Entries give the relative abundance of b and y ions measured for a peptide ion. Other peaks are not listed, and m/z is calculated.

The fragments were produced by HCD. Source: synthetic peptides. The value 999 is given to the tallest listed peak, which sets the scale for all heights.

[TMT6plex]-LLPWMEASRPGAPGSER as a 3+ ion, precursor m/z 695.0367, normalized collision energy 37
175.119, 687 y1;
343.254, 874 b1;
385.693, 125 y8 2+;
456.338, 999 b2;
542.778, 437 y11 2+;
545.268, 187 y5;
607.300, 62 y12 2+;
657.366, 312 b9 2+;
672.820, 62 y13 2+;
673.326, 125 y7;
739.470, 375 b4;
765.860, 62 y14 2+;
769.921, 187 b12 2+;
770.379, 812 y8;
814.386, 812 y15 2+;
870.511, 125 b5;
870.928, 250 y16 2+;
954.996, 187 b16 2+;
999.553, 125 b6

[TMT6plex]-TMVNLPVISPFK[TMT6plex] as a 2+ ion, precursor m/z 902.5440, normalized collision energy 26
331.218, 80 b1;
376.276, 130 y1;
462.258, 140 b2;
561.327, 260 b3;
620.397, 400 y3;
675.370, 260 b4;
707.429, 430 y4;
788.454, 939 b5;
820.513, 140 y5;
885.507, 20 b6;
919.581, 30 y6;
984.575, 150 b7;
1016.634, 999 y7;
1097.659, 290 b8;
1129.718, 90 y8;
1184.691, 240 b9;
1243.761, 200 y9;
1342.830, 80 y10;
1428.812, 60 b11;
1473.870, 70 y11

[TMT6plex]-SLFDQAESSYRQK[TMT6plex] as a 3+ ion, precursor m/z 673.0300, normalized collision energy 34
252.671, 10 y2 2+;
317.202, 340 b1;
330.721, 30 y3 2+;
376.276, 320 y1;
412.253, 50 y4 2+;
430.286, 280 b2;
455.769, 60 y5 2+;
499.285, 699 y6 2+;
504.334, 300 y2;
563.806, 40 y7 2+;
577.355, 220 b3;
599.325, 60 y8 2+;
660.435, 20 y3;
663.354, 999 y9 2+;
692.382, 679 b4;
720.868, 100 y10 2+;
757.378, 90 b11 2+;
794.402, 160 y11 2+;
820.440, 160 b5;
850.944, 100 y12 2+;
891.477, 120 b6;
910.531, 20 y5;
997.563, 40 y6;
1020.520, 120 b7;
1107.552, 20 b8;
1126.605, 30 y7;
1194.584, 10 b9;
1197.642, 30 y8;
1325.701, 20 y9;
1440.728, 20 y10

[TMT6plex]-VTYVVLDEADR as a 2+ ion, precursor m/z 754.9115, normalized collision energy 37
175.119, 999 y1;
290.146, 39 y2;
329.239, 428 b1;
361.183, 298 y3;
430.286, 311 b2;
490.226, 818 y4;
593.350, 467 b3;
605.253, 104 y5;
692.418, 597 b4;
718.337, 78 y6;
791.486, 441 b5;
817.405, 143 y7;
904.570, 104 b6;
916.473, 130 y8;
1019.597, 298 b7;
1079.537, 156 y9;
1148.640, 65 b8;
1180.584, 389 y10;
1219.677, 26 b9;
1334.704, 117 b10

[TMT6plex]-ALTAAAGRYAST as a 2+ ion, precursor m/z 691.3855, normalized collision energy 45
120.066, 90 y1;
207.098, 100 y2;
301.207, 999 b1;
414.291, 480 b2;
471.290, 160 b8 2+;
515.339, 549 b3;
586.376, 829 b4;
654.321, 50 y6;
657.413, 869 b5;
725.358, 40 y7;
728.450, 230 b6;
785.472, 160 b7;
796.395, 60 y8;
867.432, 150 y9;
968.480, 120 y10;
1081.564, 70 y11

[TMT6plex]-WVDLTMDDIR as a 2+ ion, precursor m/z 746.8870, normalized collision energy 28
175.119, 48 y1;
288.203, 999 y2;
403.230, 95 y3;
416.250, 95 b1;
515.318, 48 b2;
630.345, 190 b3;
743.429, 48 b4;
863.429, 143 y7;
1077.525, 48 y9;
1090.544, 95 b7;
1205.571, 523 b8